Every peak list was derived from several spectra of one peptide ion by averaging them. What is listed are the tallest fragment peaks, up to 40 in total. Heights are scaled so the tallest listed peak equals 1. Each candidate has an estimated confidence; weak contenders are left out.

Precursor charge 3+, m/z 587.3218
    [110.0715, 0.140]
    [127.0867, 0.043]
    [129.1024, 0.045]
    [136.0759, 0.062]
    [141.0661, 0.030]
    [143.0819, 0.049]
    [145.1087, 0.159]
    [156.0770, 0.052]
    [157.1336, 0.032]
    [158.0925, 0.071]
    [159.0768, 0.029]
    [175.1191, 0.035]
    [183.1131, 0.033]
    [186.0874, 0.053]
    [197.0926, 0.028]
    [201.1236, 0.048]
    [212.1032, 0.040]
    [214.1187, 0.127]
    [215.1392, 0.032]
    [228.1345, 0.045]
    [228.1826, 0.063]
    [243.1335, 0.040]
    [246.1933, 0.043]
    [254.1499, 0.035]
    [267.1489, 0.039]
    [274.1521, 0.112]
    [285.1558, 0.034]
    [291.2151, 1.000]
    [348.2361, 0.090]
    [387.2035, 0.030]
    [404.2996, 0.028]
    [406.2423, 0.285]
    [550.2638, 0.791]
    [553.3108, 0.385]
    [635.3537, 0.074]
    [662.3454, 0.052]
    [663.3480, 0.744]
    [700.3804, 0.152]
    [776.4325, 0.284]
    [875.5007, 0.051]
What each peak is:
m/z 291.22: y1 +K[iTRAQ4plex]
m/z 406.24: y2 +D
m/z 553.31: y3 +F
m/z 700.38: y4 +F
m/z 274.15: b1 +[iTRAQ4plex]-E
m/z 550.26: b3 +FE
m/z 663.35: b4 +I
m/z 776.43: b5 +I
m/z 875.50: b6 +V
m/z 635.35: a4
m/z 158.09: internal NA-CO
m/z 186.09: internal NA
m/z 214.12: internal VN
m/z 215.14: internal EI-CO
m/z 243.13: internal EI
m/z 285.16: internal VNA
m/z 145.11: cleaved tag
Plausible peptides:
1. [iTRAQ4plex]-EFEIIVNAFFDK[iTRAQ4plex], almost certain
Modified residues: an iTRAQ 4-plex tag on the N-terminus and an iTRAQ 4-plex tag on K12 | Molecular formula: C79[13C]6H126N16[15N]2O22 | Calculated mass: 1758.9436 Da | Bonds covered: 9 of 11 | Order not shown by the fragments: F2-E3, N7-A8

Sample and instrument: The sample is from Plasmodium falciparum. Fragmentation = HCD.